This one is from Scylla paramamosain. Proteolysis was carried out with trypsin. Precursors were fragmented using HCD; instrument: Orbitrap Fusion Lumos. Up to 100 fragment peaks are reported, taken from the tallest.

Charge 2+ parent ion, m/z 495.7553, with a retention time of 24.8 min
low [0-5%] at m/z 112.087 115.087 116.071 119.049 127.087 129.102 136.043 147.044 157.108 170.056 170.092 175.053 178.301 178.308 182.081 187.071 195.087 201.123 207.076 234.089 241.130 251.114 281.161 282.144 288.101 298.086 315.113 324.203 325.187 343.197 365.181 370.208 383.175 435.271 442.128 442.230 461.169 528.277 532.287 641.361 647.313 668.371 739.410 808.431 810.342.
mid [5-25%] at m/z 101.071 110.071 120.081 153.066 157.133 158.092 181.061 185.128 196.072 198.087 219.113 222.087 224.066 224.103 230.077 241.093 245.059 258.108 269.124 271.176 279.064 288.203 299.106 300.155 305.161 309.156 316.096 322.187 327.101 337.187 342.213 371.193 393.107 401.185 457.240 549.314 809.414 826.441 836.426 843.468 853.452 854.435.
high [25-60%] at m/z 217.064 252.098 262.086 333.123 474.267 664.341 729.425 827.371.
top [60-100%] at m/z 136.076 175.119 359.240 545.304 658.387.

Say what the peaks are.
175.12 y1 | 288.20 y2 | 359.24 y3 | 474.27 y4 | 545.30 y5 | 658.39 y6 | 729.43 y7 | 843.47 y8 | 262.09 b2 | 333.12 b3 | 157.11 y1-H2O | 158.09 y1-NH3 | 271.18 y2-NH3 | 342.21 y3-NH3 | 457.24 y4-NH3 | 528.28 y5-NH3 | 641.36 y6-NH3 | 826.44 y8-NH3 | 198.09 b2-CH4SO | 245.06 b2-NH3 | 269.12 b3-CH4SO | 315.11 b3-H2O | 316.10 b3-NH3 | 234.09 a2 | 157.13 int. AL-CO | 185.13 int. AL | 187.07 int. AD | 258.11 int. ADA | 300.16 int. LAD | 370.21 int. NALA | 371.19 int. ALAD | 112.09 Imm-R-NH3

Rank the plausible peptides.
M[+15.9949]NALADALR
Estimated confidence: secure

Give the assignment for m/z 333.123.
At m/z 333.123: b3, corresponding to the first 3 residues (MNA), charge 1+.

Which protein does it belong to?
40S ribosomal protein S15a (O3P69_015869, A0AAW0T7Y9), residues 4 to 12.

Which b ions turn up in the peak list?
b2 and b3.

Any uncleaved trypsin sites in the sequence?
No.